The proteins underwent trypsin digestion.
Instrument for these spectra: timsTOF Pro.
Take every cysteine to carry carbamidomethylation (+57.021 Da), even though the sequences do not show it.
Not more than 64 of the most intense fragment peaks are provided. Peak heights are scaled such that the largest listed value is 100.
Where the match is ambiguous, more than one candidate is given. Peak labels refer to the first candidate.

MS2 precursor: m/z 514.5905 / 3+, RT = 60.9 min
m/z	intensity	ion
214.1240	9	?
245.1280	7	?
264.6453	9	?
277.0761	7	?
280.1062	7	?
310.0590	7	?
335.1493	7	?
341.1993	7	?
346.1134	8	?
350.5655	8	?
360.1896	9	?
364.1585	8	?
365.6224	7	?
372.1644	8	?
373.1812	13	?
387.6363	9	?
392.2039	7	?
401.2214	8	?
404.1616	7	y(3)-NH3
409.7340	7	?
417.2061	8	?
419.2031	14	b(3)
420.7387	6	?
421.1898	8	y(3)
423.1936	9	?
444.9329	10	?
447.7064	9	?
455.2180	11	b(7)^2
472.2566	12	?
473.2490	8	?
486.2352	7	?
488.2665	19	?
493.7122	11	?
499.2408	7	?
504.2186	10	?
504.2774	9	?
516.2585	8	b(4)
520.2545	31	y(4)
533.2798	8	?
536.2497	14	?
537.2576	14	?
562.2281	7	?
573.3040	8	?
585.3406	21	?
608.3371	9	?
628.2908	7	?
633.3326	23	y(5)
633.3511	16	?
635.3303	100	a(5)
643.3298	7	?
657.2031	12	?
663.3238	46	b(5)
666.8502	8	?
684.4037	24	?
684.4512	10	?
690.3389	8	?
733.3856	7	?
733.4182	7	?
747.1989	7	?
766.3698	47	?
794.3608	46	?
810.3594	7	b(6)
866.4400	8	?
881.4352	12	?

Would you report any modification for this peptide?
Yes, it has oxidation on M6.

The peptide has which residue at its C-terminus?
Residue: arginine (R).

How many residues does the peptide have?
Peptide length = 12 residues.

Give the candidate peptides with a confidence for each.
FDRPFM[Oxidation]VIVMDR, 99%

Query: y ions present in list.
y3, y4 and y5.

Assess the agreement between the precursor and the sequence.
The m/z calculates to 514.5916, so the error is -2.2 ppm.

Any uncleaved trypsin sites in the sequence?
No site was missed.